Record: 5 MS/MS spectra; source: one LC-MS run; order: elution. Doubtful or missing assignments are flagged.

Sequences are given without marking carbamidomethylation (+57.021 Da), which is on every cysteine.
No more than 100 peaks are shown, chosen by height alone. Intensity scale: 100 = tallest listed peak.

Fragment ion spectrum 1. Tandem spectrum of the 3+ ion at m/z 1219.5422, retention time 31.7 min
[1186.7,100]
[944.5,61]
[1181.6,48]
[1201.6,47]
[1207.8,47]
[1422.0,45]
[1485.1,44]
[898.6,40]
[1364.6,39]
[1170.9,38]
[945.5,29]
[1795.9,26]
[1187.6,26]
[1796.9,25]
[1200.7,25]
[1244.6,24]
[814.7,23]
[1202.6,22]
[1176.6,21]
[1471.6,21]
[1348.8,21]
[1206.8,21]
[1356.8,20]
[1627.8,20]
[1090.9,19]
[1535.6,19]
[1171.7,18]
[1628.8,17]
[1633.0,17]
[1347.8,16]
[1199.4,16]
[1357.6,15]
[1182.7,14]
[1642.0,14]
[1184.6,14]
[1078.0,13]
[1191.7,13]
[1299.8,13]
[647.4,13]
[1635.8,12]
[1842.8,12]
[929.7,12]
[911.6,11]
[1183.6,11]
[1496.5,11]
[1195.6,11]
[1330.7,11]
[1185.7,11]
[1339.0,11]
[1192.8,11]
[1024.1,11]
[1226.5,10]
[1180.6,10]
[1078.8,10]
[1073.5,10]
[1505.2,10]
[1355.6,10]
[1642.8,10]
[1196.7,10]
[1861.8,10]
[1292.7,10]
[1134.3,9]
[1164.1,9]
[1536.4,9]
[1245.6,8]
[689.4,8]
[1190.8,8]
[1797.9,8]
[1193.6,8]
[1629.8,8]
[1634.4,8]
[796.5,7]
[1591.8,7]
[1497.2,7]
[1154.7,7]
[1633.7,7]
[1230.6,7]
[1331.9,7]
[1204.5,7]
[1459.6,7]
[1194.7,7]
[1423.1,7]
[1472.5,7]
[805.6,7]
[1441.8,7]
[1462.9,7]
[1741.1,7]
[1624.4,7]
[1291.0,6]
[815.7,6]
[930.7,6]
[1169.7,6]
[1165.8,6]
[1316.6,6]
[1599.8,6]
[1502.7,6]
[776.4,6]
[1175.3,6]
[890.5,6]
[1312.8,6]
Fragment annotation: nothing assigned
Suggested sequence: unassigned

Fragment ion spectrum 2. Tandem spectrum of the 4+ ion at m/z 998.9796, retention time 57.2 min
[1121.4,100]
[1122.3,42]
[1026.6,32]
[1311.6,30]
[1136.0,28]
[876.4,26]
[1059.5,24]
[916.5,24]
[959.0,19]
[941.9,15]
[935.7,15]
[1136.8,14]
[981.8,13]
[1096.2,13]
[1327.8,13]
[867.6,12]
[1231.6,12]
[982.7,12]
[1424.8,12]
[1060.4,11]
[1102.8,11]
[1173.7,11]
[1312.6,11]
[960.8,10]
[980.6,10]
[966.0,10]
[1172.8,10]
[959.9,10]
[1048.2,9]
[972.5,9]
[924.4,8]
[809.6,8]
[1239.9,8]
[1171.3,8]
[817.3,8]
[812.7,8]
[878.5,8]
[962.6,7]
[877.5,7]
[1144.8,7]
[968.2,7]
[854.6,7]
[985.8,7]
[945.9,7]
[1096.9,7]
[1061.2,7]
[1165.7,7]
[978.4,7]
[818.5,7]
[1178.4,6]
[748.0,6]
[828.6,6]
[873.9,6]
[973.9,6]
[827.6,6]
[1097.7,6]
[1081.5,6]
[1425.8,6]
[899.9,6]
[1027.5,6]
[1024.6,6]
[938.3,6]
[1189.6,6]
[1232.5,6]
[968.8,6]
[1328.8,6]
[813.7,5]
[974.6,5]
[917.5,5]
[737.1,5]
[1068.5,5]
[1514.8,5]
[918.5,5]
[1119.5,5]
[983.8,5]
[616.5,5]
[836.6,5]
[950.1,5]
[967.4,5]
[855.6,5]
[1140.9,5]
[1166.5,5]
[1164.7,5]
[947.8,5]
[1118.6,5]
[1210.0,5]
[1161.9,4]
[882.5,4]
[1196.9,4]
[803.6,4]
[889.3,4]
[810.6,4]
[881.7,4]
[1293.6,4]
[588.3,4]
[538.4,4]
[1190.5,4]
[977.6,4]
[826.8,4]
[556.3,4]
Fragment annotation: b5 (588.3); b7 (817.3); b17^2 (876.4); y8 or b8 (916.5); y27^3 (935.7); y19^2 (1024.6); y30^3 or b30^3 (1026.6); y31^3 (1059.5); b10 (1118.6); y21^2 (1121.4); y33^3 (1136.0); b11 (1189.6); b11 13C (1190.5); y11 (1231.6); y11 13C (1232.5); y23^2 (1239.9); y12-NH3 (1311.6); y12-NH3 13C (1312.6)
Suggested sequence: DPSCQTQVSDAPASAHVPPGLPDAEHPEVSAQ(+0.98)VLVEEK
Posterior probability: 50%
Other candidates: DPSCQTQVSDAPASAHVPPGLPDAEHPEVSAQVLVEEK with an M+1 precursor (confidence 30%)

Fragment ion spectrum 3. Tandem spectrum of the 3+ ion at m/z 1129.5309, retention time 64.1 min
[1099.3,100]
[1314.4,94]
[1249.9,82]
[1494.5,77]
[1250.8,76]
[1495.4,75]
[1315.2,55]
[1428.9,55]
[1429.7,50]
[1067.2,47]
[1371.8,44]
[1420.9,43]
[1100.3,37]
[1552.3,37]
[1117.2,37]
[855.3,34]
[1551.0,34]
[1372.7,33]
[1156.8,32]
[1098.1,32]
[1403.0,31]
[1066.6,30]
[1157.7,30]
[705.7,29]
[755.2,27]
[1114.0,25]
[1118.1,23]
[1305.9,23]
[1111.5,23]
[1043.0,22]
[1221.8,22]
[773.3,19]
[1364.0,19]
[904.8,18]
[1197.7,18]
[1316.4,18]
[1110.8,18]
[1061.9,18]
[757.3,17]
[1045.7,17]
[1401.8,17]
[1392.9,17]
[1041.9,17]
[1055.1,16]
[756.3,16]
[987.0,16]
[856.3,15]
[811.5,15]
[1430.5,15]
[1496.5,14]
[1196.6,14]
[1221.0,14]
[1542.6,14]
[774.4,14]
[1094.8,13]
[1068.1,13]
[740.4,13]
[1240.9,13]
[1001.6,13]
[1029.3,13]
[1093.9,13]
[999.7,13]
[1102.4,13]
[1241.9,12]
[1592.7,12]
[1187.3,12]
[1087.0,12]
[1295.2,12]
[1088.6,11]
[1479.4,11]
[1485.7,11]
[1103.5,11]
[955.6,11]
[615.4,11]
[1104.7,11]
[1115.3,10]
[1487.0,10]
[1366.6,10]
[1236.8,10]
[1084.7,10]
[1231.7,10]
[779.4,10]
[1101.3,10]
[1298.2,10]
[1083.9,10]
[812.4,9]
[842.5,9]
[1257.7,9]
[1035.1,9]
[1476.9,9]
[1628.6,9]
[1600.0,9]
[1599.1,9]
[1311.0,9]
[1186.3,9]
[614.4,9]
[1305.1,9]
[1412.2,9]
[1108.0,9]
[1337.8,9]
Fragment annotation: b6 (757.3); y15^2 (811.5); y16^2 (855.3); y17^2 (904.8); y30^3 (1066.6); b20^2 (1094.8); y21^2 or y10 (1099.3); y22^2 (1156.8); b10 (1187.3); y11 (1196.6); y24^2 (1249.9); y25^2 (1314.4); y26^2 (1371.8); y27^2 (1428.9); y28^2 (1494.5); y29^2 (1551.0)
Suggested sequence: WPLMNDEGEDNSSTVSIVGRPVAVSCSYTGR with an M+3 precursor
Posterior probability: 90%
Other candidates: none
Share of listed intensity explained: 30%; Protein: DmX-like protein 2 (Dmxl2, Q8BPN8); Protein positions: 1052-1082; Taxon: Mus musculus

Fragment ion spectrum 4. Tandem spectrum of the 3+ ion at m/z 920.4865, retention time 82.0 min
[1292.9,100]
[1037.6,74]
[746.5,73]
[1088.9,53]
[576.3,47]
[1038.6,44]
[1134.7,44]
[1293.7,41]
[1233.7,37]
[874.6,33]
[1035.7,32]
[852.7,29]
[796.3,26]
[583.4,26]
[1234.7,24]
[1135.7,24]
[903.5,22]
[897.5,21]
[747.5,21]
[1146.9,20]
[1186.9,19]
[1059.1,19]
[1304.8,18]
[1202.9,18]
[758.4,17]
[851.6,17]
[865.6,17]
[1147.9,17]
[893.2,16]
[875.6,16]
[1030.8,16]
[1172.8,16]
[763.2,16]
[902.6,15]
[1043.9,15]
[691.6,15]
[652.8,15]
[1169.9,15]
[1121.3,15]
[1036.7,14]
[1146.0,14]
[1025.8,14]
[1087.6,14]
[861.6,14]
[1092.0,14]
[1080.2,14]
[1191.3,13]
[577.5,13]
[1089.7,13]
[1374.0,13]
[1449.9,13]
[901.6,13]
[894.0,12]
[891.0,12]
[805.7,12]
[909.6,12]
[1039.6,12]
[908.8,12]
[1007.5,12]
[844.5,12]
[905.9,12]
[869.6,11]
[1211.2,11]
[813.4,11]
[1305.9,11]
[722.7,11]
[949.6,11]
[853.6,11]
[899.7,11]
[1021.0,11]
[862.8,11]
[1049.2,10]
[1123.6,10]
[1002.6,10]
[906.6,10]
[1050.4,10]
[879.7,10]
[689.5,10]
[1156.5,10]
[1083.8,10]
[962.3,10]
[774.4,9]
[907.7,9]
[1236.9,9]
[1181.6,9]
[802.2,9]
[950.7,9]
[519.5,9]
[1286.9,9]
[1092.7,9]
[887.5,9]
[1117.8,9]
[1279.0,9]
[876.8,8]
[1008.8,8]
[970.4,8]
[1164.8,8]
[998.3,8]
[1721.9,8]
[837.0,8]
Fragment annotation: y4 (576.3); y4 13C (577.5); b5 (583.4); y5 (689.5); y6 (746.5); y6 13C (747.5); b17^2 (861.6); b8 (865.6); y7 (874.6); y7 13C (875.6); b20^2 or b10 (1035.7); y8 (1037.6); y8 13C (1038.6); y20^2 (1088.9); b11 (1134.7); b11 13C (1135.7); y22^2 (1202.9); b12 (1233.7); b12 13C (1234.7); b24^2 (1292.9); b13 (1304.8); b13 13C (1305.9); b17 (1721.9)
Suggested sequence: ILQLDPGQGLVVACGSIYQGLCQLR with an M+1 precursor
Posterior probability: 95%
Other candidates: ILQLDPGQGLVVACGSIYQ(+0.98)GLCQLR (confidence 5%)
Share of listed intensity explained: 43%; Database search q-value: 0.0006; Protein: Plexin-D1 (Plxnd1, Q3UH93); Protein positions: 129-153; Taxon: Mus musculus

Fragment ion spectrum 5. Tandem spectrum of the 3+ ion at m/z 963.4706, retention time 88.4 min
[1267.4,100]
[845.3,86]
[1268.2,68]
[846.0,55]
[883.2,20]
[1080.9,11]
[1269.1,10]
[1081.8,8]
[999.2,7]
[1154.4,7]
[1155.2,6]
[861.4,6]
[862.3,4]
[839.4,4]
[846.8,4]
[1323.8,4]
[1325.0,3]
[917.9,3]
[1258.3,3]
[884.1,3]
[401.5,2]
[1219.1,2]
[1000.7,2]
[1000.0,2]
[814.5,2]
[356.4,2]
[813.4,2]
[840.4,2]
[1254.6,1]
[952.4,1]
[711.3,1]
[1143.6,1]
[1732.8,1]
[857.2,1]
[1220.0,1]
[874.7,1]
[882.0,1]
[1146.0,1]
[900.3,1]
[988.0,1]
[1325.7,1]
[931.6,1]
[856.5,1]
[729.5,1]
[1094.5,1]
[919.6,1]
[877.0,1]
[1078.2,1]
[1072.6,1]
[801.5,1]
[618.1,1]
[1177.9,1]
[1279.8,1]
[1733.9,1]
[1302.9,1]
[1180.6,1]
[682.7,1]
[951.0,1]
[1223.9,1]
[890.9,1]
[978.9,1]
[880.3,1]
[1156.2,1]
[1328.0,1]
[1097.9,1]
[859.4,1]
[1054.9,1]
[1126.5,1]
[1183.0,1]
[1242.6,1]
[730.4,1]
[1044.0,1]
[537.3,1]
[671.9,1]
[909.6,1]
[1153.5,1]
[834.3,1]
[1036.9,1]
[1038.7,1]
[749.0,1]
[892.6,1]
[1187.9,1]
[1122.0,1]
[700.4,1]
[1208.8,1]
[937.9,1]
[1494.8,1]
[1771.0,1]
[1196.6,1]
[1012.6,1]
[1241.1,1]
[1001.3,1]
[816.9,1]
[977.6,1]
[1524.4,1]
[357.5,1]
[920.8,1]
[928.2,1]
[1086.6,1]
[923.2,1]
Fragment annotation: y7^2 (401.5); y21^3 (845.3); y15^2 (861.4); y22^3 (883.2); y16^2 (917.9); y17^2 (999.2); y18^2 (1080.9); y21-H2O^2 (1258.3); y21^2 (1267.4); y22^2 (1323.8)
Suggested sequence: ELIPEFYYLPEMFVNSN(+0.98)GYHLGVR
Posterior probability: 70%
Other candidates: ELIPEFYYLPEMFVN(+0.98)SNGYHLGVR (confidence 15%)
Protein: Neurobeachin (Nbea, Q9EPN1); Protein positions: 2423-2446; Taxon: Mus musculus

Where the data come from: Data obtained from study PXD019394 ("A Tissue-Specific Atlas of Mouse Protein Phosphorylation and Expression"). The sample was obtained from Mus musculus. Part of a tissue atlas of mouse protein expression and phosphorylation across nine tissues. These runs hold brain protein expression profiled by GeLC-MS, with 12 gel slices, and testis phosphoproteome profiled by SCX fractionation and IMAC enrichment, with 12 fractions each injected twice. Experimental condition: run type: fraction series; material: brain; extract: whole proteome, in-gel tryptic digest; fraction: 2. The proteins underwent trypsin digestion. Peptides were fragmented with CID and the spectra were recorded on LTQ Orbitrap. Low-resolution MS/MS; allow 0.5 m/z on fragment masses.